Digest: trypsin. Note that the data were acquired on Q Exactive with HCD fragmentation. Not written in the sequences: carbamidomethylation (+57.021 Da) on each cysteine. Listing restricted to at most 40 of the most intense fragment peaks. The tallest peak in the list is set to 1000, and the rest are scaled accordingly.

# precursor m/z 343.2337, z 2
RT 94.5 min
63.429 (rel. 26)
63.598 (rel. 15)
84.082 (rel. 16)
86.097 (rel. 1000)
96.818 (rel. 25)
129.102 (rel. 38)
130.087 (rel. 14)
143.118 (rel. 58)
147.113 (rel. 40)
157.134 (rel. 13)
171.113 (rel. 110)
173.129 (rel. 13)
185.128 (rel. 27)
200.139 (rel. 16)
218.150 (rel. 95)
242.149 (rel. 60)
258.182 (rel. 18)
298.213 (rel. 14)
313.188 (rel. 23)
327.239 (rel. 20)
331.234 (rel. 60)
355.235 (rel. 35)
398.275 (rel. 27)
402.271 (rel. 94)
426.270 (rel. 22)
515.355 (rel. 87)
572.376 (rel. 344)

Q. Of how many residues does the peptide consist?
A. 7 residues.

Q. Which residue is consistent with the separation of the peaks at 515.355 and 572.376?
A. The gap is 57.021, which matches glycine (G), residue mass 57.021.

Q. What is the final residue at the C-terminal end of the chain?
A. It is lysine (K).

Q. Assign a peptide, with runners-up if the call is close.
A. LGLALAK (0.99)

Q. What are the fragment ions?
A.
84.082,K-NH3 immonium
86.097,L/I immonium
129.102,y1-H2O
130.087,y1-NH3
143.118,a2
147.113,y1
157.134,int LA-CO
171.113,b2
185.128,int LA
200.139,y2-H2O
218.150,y2
242.149,int GLA
258.182,y5++
298.213,int LAL
327.239,a4
331.234,y3
355.235,b4
402.271,y4
515.355,y5
572.376,y6